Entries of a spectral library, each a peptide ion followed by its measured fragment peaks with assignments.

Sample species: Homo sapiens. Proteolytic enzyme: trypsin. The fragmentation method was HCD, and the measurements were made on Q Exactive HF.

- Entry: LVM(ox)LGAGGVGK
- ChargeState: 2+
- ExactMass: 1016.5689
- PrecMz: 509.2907
m/e,RelativeIntensity,label
72.081,17.32,imm V
74.420,2.88,
80.024,3.07,
80.216,3.04,
84.045,8.29,
84.081,10.75,imm K-NH3
86.097,100.00,imm L/I
87.057,3.55,
89.777,3.29,
101.071,4.47,
102.055,4.05,
115.024,3.34,
120.081,37.60,
121.794,3.35,
128.107,58.54,
129.102,16.44,y1-H2O
130.066,3.69,
130.086,5.41,y1-NH3
135.706,3.79,
136.076,5.38,
139.123,8.04,
147.113,9.18,y1
157.133,15.53,
167.118,5.29,
175.119,7.75,
179.107,12.21,
185.129,30.88,
185.165,9.60,a2
186.124,4.35,y2-H2O
195.113,15.50,
204.134,24.37,y2
213.124,99.56,
213.159,4.52,b2
214.124,5.85,
243.108,5.27,int. GAGG
251.037,5.09,
261.157,4.90,
269.003,5.02,
294.182,9.12,
298.212,5.00,
303.203,6.61,y3
305.156,4.17,
314.181,5.99,
326.207,10.47,
342.178,5.61,
360.224,9.88,y4
362.180,5.39,
431.261,5.42,
432.112,4.37,
444.224,4.45,
461.251,8.05,
488.284,7.77,y6
489.247,4.16,
491.046,4.11,
545.306,32.20,y7
692.372,27.34,
805.451,5.59,
862.479,6.80,
Assignment confidence: firm, 98%

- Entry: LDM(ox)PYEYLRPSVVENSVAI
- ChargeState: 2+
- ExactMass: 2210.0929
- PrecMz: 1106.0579
m/e,RelativeIntensity,label
171.113,10.37,int. VA
201.123,9.01,a2
202.082,10.65,int. NS
203.140,38.67,y2
229.119,42.21,b2
233.129,11.66,int. PY-CO
261.123,8.34,int. PY
263.069,36.18,int. DM(ox)
283.143,8.18,int. NSV-H2O
284.161,9.63,int. PSV
295.104,9.33,
301.150,9.40,int. NSV
313.115,14.28,
331.122,8.42,
333.144,7.35,
372.188,10.93,int. NSVA
376.154,100.00,b3
390.166,36.79,int. PYE
412.181,24.55,
430.198,12.01,
512.272,13.22,int. PSVVE
695.342,9.55,
765.315,14.67,b6
851.436,12.76,
869.443,8.50,
928.378,9.30,b7
1127.590,10.94,
1133.566,37.06,b9-CH4SO
1170.644,36.28,y11
1197.563,79.00,b9
1204.637,13.61,
1283.727,9.95,y12
1333.671,14.81,
1417.719,9.86,
1446.793,26.83,y13
1447.775,42.97,
1448.721,11.76,
1480.720,40.33,b12
1515.778,10.76,b13-CH4SO
1516.754,37.48,
1534.759,24.49,
1551.785,10.63,a13
1575.844,10.22,y14
1579.779,37.96,b13
1605.794,14.66,
1615.801,10.05,
1616.798,14.53,
1634.796,12.02,
1645.843,10.99,
1704.826,12.67,
1708.822,10.90,b14
1822.901,10.77,b15
1836.004,43.99,
1836.951,49.10,
1837.925,11.03,
Assignment confidence: firm, 99%